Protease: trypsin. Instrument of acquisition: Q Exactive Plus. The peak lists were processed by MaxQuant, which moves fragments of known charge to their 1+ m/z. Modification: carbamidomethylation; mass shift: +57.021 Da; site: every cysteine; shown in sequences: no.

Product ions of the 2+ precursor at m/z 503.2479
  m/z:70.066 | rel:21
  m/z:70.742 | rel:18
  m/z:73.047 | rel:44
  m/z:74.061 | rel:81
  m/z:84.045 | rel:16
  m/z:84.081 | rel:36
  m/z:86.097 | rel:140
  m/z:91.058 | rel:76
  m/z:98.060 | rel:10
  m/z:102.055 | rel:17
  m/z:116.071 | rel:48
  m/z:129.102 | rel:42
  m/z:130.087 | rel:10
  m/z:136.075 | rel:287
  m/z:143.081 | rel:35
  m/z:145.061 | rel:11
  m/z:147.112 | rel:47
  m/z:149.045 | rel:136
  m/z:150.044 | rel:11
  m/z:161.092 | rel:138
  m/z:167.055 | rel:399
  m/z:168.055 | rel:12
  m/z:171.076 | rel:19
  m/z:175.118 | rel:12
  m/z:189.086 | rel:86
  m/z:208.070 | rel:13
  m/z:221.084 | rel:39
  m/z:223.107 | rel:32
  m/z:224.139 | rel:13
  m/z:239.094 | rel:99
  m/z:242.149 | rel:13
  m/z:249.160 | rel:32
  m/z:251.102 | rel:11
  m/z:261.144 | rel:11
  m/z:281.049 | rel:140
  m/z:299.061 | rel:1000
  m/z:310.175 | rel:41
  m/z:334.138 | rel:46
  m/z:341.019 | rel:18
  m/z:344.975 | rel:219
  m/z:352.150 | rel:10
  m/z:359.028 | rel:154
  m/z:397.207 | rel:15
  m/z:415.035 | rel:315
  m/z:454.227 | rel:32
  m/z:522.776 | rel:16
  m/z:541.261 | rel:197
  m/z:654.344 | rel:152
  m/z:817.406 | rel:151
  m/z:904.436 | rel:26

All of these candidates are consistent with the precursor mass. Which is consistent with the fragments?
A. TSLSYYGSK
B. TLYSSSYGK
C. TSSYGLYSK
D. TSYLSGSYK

D, peptide TSYLSGSYK.

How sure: 99%
Peak assignments: 74.061 = a1; 84.081 = immonium K-NH3; 86.097 = immonium L/I; 129.102 = y1-H2O; 130.087 = y1-NH3; 136.075 = immonium Y; 147.112 = y1; 161.092 = a2; 171.076 = b2-H2O; 189.086 = b2; 310.175 = y2; 334.138 = b3-H2O; 352.150 = b3; 397.207 = y3; 454.227 = y4; 541.261 = y5; 654.344 = y6; 817.406 = y7; 904.436 = y8